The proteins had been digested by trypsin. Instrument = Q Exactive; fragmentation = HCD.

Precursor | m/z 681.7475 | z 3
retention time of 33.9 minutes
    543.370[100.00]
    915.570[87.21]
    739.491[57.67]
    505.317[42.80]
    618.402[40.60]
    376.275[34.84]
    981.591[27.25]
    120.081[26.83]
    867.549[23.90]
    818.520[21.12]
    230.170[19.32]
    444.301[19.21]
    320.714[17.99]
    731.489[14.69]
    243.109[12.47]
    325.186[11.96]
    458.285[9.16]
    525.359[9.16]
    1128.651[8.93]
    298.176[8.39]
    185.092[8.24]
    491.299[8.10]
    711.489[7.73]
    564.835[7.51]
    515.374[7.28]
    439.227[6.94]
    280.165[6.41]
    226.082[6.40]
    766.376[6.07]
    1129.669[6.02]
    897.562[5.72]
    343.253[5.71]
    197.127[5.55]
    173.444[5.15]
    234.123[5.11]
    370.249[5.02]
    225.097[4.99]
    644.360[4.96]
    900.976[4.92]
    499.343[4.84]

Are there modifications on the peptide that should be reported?
Yes, the peptide is modified: a TMT 6/10/11-plex tag on the N-terminus and a TMT 6/10/11-plex tag on K14.

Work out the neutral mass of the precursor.
By the relation M = (m/z − 1.00728) × 3, M is 2042.221 Da.

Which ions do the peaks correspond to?
y1 +K(+229.16) 376.275
y2 +E 505.317
y3 +L 618.402
y4 +L 731.489
y5 +S 818.520
y6 +P 915.570
y6²⁺ 458.285
b1 +(+229.16)-L 343.253
b2 +T 444.301
b3 +V 543.370
b5 +PV 739.491
b6 +Q 867.549
b7 +N 981.591
b8 +F 1128.651
y6-H2O 897.562
y9-NH3²⁺ 644.360
b3-H2O 525.359
a3 515.374
internal-PS 185.092
internal-VP 197.127
internal-QN 243.109
internal-TVP-H2O 280.165
internal-TVP 298.176
internal-PVQ 325.186
internal-PVQN 439.227
F immonium 120.081
intact tag 230.170

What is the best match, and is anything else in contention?
(+229.16)-LTVPVQNFPSLLEK(+229.16), probability 99%